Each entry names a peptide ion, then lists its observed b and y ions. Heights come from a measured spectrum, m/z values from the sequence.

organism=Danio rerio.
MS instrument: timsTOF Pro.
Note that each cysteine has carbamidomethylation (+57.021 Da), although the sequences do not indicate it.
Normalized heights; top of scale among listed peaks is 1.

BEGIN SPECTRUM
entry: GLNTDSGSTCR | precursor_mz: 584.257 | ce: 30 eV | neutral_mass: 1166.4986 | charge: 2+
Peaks
peak(335.150, 0.389) = y2
peak(386.203, 0.500) = b4
peak(436.197, 0.819) = y3
peak(501.230, 0.556) = b5
peak(523.229, 0.764) = y4
peak(580.251, 1.000) = y5
peak(645.284, 0.153) = b7
peak(667.283, 0.681) = y6
peak(782.310, 1.000) = y7
peak(883.357, 1.000) = y8
peak(997.400, 0.625) = y9
END SPECTRUM

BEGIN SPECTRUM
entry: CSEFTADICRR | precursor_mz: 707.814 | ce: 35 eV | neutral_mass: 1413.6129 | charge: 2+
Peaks
peak(248.070, 0.168) = b2
peak(377.113, 0.360) = b3
peak(491.251, 0.224) = y3
peak(524.181, 0.344) = b4
peak(604.335, 0.472) = y4
peak(625.229, 1.000) = b5
peak(696.266, 0.304) = b6
peak(719.362, 0.264) = y5
peak(790.399, 0.200) = y6
peak(811.293, 0.088) = b7
peak(891.447, 0.304) = y7
peak(924.377, 0.352) = b8
peak(1038.515, 0.072) = y8
peak(1167.557, 0.192) = y9
END SPECTRUM

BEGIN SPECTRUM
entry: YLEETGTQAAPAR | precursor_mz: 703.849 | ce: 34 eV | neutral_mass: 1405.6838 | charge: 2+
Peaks
peak(343.209, 0.382) = y3
peak(406.197, 0.588) = b3
peak(414.246, 0.191) = y4
peak(485.283, 0.515) = y5
peak(613.342, 0.309) = y6
peak(636.288, 1.000) = b5
peak(771.411, 0.735) = y8
peak(872.458, 0.353) = y9
peak(1001.501, 0.323) = y10
peak(1130.544, 0.132) = y11
END SPECTRUM

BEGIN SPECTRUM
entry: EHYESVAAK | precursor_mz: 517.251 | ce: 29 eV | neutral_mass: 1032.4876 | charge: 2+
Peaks
peak(218.150, 0.114) = y2
peak(267.109, 0.222) = b2
peak(289.187, 0.270) = y3
peak(388.255, 0.467) = y4
peak(430.172, 0.850) = b3
peak(475.287, 0.730) = y5
peak(559.215, 0.461) = b4
peak(604.330, 0.587) = y6
peak(646.247, 0.228) = b5
peak(745.315, 0.377) = b6
peak(767.393, 1.000) = y7
peak(816.352, 0.216) = b7
peak(887.389, 0.329) = b8
END SPECTRUM

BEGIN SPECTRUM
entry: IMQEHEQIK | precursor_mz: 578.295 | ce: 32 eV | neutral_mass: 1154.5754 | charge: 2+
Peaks
peak(245.132, 0.433) = b2
peak(260.197, 0.227) = y2
peak(373.190, 0.213) = b3
peak(388.255, 0.387) = y3
peak(502.233, 0.173) = b4
peak(517.298, 0.407) = y4
peak(639.292, 0.427) = b5
peak(654.357, 1.000) = y5
peak(768.334, 0.227) = b6
peak(783.400, 0.580) = y6
peak(896.393, 0.120) = b7
peak(911.458, 0.327) = y7
peak(1009.477, 0.333) = b8
peak(1042.499, 0.353) = y8
END SPECTRUM

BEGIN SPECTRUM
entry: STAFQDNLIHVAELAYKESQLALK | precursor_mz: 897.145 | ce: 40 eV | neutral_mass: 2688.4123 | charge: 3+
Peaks
peak(649.330, 0.469) = b12 2+
peak(788.451, 0.328) = y7
peak(907.015, 0.156) = y16 2+
peak(916.546, 0.719) = y8
peak(1020.578, 0.750) = y18 2+
peak(1078.092, 0.641) = y19 2+
peak(1079.609, 0.312) = y9
peak(1142.121, 0.156) = y20 2+
peak(1150.647, 0.625) = y10
peak(1215.619, 1.000) = b22 2+
peak(1215.655, 0.422) = y21 2+
peak(1251.174, 0.500) = y22 2+
END SPECTRUM

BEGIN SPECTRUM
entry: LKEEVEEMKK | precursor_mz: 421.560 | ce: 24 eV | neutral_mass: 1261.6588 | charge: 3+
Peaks
peak(275.208, 0.420) = y2
peak(371.229, 0.812) = b3
peak(406.248, 0.609) = y3
peak(500.271, 0.522) = b4
peak(511.247, 0.898) = y8 2+
peak(535.291, 0.580) = y4
peak(575.295, 1.000) = y9 2+
peak(599.340, 0.565) = b5
peak(664.333, 0.203) = y5
peak(763.402, 0.594) = y6
peak(857.425, 0.130) = b7
peak(988.466, 0.435) = b8
peak(1021.487, 0.304) = y8
END SPECTRUM

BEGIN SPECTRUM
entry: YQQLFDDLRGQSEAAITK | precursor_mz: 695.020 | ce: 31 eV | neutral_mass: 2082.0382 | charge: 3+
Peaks
peak(248.160, 0.292) = y2
peak(361.245, 0.406) = y3
peak(420.188, 0.906) = b3
peak(503.319, 0.500) = y5
peak(530.791, 0.458) = y10 2+
peak(533.272, 0.750) = b4
peak(587.333, 0.448) = y11 2+
peak(644.846, 0.385) = y12 2+
peak(680.340, 0.479) = b5
peak(702.360, 0.417) = y13 2+
peak(775.894, 0.229) = y14 2+
peak(832.436, 0.396) = y15 2+
peak(896.465, 1.000) = y16 2+
peak(904.473, 0.094) = y9
END SPECTRUM

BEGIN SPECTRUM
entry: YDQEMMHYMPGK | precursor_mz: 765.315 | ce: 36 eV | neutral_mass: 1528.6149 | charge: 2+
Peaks
peak(204.134, 0.063) = y2
peak(279.098, 0.361) = b2
peak(301.187, 1.000) = y3
peak(407.156, 0.254) = b3
peak(432.228, 0.230) = y4
peak(536.199, 0.157) = b4
peak(595.291, 0.060) = y5
peak(667.239, 0.042) = b5
peak(732.350, 0.113) = y6
peak(798.280, 0.123) = b6
peak(863.390, 0.196) = y7
peak(935.339, 0.131) = b7
peak(994.431, 0.126) = y8
peak(1098.402, 0.052) = b8
peak(1123.473, 0.031) = y9
peak(1229.442, 0.181) = b9
peak(1366.559, 0.026) = y11
peak(1383.517, 0.037) = b11
END SPECTRUM

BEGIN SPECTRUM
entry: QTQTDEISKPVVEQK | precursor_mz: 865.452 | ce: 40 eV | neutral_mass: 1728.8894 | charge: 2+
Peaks
peak(230.114, 0.373) = b2
peak(275.171, 1.000) = y2
peak(358.172, 0.134) = b3
peak(404.214, 0.418) = y3
peak(459.220, 0.418) = b4
peak(503.282, 0.433) = y4
peak(574.247, 0.478) = b5
peak(699.404, 0.985) = y6
peak(703.289, 0.537) = b6
peak(816.373, 0.134) = b7
peak(827.499, 0.418) = y7
peak(914.531, 0.866) = y8
peak(1027.615, 0.716) = y9
peak(1031.500, 0.134) = b9
peak(1271.684, 0.672) = y11
peak(1372.732, 0.478) = y12
END SPECTRUM

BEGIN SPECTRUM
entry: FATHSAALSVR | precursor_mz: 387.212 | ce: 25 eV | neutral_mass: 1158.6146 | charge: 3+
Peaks
peak(175.119, 0.030) = y1
peak(272.629, 0.030) = b5 2+
peak(274.187, 0.083) = y2
peak(308.148, 0.206) = b6 2+
peak(320.160, 0.047) = b3
peak(361.219, 0.269) = y3
peak(420.738, 0.435) = y8 2+
peak(457.219, 0.196) = b4
peak(471.262, 0.113) = y9 2+
peak(474.303, 0.538) = y4
peak(493.259, 0.153) = b10 2+
peak(506.780, 0.169) = y10 2+
peak(544.251, 0.037) = b5
peak(545.341, 0.512) = y5
peak(615.289, 0.169) = b6
peak(616.378, 0.731) = y6
peak(686.326, 0.103) = b7
peak(703.410, 1.000) = y7
peak(840.469, 0.216) = y8
END SPECTRUM

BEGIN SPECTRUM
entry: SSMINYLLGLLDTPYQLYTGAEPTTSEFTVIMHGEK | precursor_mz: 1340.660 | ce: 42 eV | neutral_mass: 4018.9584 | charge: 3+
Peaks
peak(333.177, 0.721) = y3
peak(419.196, 0.471) = b4
peak(533.239, 0.485) = b5
peak(601.276, 0.162) = y5
peak(639.313, 0.397) = y11 2+
peak(696.302, 0.618) = b6
peak(714.360, 0.765) = y6
peak(788.887, 0.471) = y14 2+
peak(809.386, 0.662) = b7
peak(853.409, 0.338) = y15 2+
peak(917.438, 0.294) = y17 2+
peak(922.470, 0.132) = b8
peak(967.962, 0.544) = y18 2+
peak(979.492, 0.338) = b9
peak(1049.494, 0.618) = y19 2+
peak(1092.576, 0.279) = b10
peak(1205.660, 0.147) = b11
peak(1277.620, 0.132) = y11
peak(1300.123, 1.000) = y23 2+
peak(1408.160, 0.279) = y25 2+
peak(1464.702, 0.294) = y26 2+
peak(1549.755, 0.529) = y28 2+
peak(1606.297, 0.544) = y29 2+
END SPECTRUM

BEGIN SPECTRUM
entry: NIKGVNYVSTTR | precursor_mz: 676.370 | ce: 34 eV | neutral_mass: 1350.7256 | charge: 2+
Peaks
peak(276.167, 0.532) = y2
peak(413.251, 0.138) = b4
peak(464.246, 0.234) = y4
peak(512.319, 0.542) = b5
peak(563.315, 1.000) = y5
peak(726.378, 0.277) = y6
peak(840.421, 0.564) = y7
peak(888.494, 0.660) = b8
peak(939.489, 0.266) = y8
peak(996.511, 0.415) = y9
peak(1124.606, 0.096) = y10
END SPECTRUM